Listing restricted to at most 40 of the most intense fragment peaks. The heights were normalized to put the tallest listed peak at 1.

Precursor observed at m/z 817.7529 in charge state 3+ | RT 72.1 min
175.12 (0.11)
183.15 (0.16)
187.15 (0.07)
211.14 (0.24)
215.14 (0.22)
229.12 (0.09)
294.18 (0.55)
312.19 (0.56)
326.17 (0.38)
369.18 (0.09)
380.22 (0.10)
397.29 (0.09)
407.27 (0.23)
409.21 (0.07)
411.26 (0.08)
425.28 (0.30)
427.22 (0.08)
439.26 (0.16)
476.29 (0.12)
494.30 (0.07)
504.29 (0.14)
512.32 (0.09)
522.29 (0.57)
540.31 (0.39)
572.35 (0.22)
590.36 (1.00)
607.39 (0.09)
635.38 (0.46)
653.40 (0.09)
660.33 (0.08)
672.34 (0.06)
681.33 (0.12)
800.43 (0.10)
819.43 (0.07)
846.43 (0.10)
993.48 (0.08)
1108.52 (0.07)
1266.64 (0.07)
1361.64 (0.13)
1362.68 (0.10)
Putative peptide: AIDTTQLFSLPK[Formyl]DFWEQEVR (prob. 0.30)
Observed mass: 2450.237 Da
Fragment ions: 175.12 [y1]; 660.33 [y5]; 681.33 [y10²⁺]; 846.43 [y6]; 993.48 [y7]; 1108.52 [y8]; 1361.64 [y10]

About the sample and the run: The sample was obtained from Homo sapiens. Sample conditions: material: kidney biopsy, formalin-fixed paraffin-embedded; clinical group: focal segmental glomerulosclerosis (children). The peptides come from proteins digested with trypsin. The instrument was Q Exactive HF, and the fragmentation method was HCD.